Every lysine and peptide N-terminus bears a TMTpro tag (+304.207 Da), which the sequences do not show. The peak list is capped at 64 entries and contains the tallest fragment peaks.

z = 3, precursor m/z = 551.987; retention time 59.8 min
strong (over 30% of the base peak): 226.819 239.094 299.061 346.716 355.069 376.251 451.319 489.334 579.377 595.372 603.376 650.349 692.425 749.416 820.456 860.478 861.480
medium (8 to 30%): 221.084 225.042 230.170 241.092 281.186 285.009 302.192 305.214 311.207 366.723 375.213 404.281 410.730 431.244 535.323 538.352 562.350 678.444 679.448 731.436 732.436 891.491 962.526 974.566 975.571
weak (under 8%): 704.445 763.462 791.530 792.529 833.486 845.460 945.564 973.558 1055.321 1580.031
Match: VMDVAAAPGSK
Probability: 0.99
Other contenders: none
Bond coverage: 10 of 10
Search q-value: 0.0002
Neutral mass: 1652.939 Da
Fragment annotation: 451.32 -> y1; 538.35 -> y2; 595.37 -> y3; 692.43 -> y4; 346.72 -> y4^2+; 763.46 -> y5; 404.28 -> b1; 535.32 -> b2; 650.35 -> b3; 749.42 -> b4; 820.46 -> b5; 891.49 -> b6; 962.53 -> b7; 305.21 -> tag ion

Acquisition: The sample was digested using trypsin. Source instrument: Orbitrap Fusion Lumos.